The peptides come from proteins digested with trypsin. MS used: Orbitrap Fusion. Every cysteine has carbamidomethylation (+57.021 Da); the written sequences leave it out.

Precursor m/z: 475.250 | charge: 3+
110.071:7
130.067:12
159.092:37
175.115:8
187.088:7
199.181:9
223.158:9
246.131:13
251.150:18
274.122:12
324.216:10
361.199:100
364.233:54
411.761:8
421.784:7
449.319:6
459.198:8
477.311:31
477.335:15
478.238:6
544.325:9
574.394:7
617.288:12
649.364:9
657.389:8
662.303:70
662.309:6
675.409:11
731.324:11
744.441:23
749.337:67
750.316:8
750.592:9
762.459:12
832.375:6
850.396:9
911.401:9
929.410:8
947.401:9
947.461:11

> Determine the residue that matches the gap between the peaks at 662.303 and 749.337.
The step is 87.034; serine (S) has residue mass 87.032 and matches it.

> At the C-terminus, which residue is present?
R = arginine.

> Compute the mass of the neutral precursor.
1422.728 Da = 3 × (m/z − 1.00728).

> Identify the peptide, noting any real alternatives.
  LLHLPTSWDWR (0.99)

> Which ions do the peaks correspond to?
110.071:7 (Imm-H)
130.067:12 (unknown)
159.092:37 (Imm-W)
175.115:8 (unknown)
187.088:7 (unknown)
199.181:9 (a2)
223.158:9 (unknown)
246.131:13 (unknown)
251.150:18 (internal LH)
274.122:12 (unknown)
324.216:10 (unknown)
361.199:100 (y2)
364.233:54 (b3)
411.761:8 (unknown)
421.784:7 (unknown)
449.319:6 (a4)
459.198:8 (y3-17)
477.311:31 (b4)
477.335:15 (unknown)
478.238:6 (unknown)
544.325:9 (unknown)
574.394:7 (unknown)
617.288:12 (unknown)
649.364:9 (unknown)
657.389:8 (unknown)
662.303:70 (y4)
662.309:6 (unknown)
675.409:11 (b6)
731.324:11 (y5-18)
744.441:23 (b7-18)
749.337:67 (y5)
750.316:8 (unknown)
750.592:9 (unknown)
762.459:12 (b7)
832.375:6 (y6-18)
850.396:9 (y6)
911.401:9 (unknown)
929.410:8 (y7-18)
947.401:9 (unknown)
947.461:11 (unknown)

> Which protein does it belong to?
Dipeptidyl peptidase 1 (CTSC, H2Q4I9, Pan troglodytes), residues 228 to 238; it is shared, with other genes numbering 1.